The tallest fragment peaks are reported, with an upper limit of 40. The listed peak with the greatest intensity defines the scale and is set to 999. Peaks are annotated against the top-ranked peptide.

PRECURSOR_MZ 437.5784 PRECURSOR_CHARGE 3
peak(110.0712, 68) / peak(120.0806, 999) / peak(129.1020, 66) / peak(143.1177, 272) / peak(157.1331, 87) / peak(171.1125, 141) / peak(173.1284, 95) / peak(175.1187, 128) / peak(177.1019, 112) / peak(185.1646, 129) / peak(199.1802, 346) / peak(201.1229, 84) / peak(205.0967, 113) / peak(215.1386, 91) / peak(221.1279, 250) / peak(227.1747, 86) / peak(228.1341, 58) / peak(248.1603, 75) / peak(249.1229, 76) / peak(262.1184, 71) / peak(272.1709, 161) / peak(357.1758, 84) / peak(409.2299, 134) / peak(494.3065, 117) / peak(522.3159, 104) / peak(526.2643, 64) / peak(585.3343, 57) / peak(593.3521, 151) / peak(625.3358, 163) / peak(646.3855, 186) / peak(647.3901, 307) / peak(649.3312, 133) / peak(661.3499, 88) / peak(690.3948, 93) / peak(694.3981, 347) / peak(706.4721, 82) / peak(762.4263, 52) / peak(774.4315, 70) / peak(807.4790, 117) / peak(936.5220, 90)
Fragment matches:
175.1187 y1+ +R
272.1709 y2+ +P
409.2299 y3+ +H
522.3159 y4+ +I
593.3521 y5+ +A
694.3981 y6+ +T
807.4790 y7+ +I
936.5220 y8+ +E
205.0967 b2+ +FG
262.1184 b3+ +G
177.1019 a2+
143.1177 int(GI-CO)
171.1125 int(GI)
215.1386 int(IT)
228.1341 int(GGI)
357.1758 int(GGIE)
110.0712 imm(H)
120.0806 imm(F)
ID: FGGIEITAIHPR
Confidence: almost certain, 99%
Alternatives: none close
Modified residues: none | Share of listed intensity explained: 54% | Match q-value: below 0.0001 | Precursor neutral mass: 1309.713 Da | Residues whose order the peaks leave open: F1-G2

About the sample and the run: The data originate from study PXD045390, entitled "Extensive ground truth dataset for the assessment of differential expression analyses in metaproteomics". Peptides were generated by digestion with trypsin. Acquired on Orbitrap Exploris 480 with HCD.